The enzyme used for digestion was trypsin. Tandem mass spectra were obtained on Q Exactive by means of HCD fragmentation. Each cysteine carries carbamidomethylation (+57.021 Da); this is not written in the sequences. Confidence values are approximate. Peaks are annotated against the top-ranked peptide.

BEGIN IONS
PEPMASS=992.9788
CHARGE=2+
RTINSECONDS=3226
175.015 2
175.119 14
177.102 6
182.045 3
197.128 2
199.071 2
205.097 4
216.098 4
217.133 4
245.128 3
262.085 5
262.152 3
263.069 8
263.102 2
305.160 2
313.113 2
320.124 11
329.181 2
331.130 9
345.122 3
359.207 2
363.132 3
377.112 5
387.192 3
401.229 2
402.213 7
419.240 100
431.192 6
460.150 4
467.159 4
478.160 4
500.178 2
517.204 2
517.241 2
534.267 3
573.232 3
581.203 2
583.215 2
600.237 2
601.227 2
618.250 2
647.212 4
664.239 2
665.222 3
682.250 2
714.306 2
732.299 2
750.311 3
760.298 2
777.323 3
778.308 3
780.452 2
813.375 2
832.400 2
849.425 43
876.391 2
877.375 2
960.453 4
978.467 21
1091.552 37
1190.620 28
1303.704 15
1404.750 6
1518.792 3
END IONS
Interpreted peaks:
175.119,y1
177.102,a2
205.097,b2
216.098,NT internal
217.133,PF-28 internal
245.128,PF internal
262.085,M[Oxidation]N internal
263.069,DM[Oxidation] internal
263.102,FD internal
305.160,y2-17
320.124,b3
329.181,NTL internal
345.122,M[Oxidation]NT-18 internal
363.132,M[Oxidation]NT internal
377.112,DM[Oxidation]N internal
401.229,y3-18
402.213,y3-17
419.240,y3
431.192,PFAD internal
467.159,b4
478.160,DM[Oxidation]NT internal
517.204,b5-64
517.241,y4-17
534.267,y4
581.203,b5
618.250,b6-64
664.239,b6-18
665.222,b6-17
682.250,b6
777.323,b7-18
778.308,b7-17
832.400,y7-17
849.425,y7
876.391,b8-18
877.375,b8-17
960.453,y8-18
978.467,y8
1091.552,y9
1190.620,y10
1303.704,y11
1404.750,y12
1518.792,y13
Hits:
1. GFDM[Oxidation]NTLVIEPFADPFR (99%)
PTMs: oxidation on M4
Molecular formula: C91H133N21O27S
Theoretical neutral mass: 1983.9400 Da
Error: +1.5 ppm
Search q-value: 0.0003
Precursor neutral mass: 1983.943 Da
Residues the ladder does not order: G1-F2, P11-A13, P15-F16